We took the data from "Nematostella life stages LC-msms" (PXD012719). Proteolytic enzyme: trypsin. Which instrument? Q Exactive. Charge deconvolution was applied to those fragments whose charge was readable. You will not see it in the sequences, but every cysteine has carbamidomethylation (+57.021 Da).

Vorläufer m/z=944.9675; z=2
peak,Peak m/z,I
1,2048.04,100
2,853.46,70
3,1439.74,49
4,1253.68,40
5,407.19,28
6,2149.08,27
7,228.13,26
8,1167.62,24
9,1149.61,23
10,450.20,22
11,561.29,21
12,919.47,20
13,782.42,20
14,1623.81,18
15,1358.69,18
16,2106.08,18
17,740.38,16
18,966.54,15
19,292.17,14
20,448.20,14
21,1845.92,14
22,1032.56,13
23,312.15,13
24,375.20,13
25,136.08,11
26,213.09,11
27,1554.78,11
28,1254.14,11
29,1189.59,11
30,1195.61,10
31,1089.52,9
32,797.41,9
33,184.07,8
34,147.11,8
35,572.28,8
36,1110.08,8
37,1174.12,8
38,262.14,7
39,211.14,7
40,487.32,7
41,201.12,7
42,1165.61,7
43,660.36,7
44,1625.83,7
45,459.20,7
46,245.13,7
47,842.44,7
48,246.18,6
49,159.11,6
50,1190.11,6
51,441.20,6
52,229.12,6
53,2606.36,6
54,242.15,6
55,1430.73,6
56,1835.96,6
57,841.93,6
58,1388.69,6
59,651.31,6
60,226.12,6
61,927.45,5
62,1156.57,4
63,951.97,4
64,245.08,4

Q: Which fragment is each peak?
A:
* 136.08 = imm(Y)
* 147.11 = y1
* 246.18 = y2
* 450.20 = b3
* 487.32 = y5
* 841.93 = y14^2
* 919.47 = y8
* 1032.56 = y9
* 1195.61 = y10
* 1439.74 = y12
* 1554.78 = y13

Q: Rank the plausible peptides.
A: [Carbamyl]-YKDPFYLWMDAGIVK, 90%

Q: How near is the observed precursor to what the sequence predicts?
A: That is an error of -1.3 ppm, since the calculated m/z is 944.9687.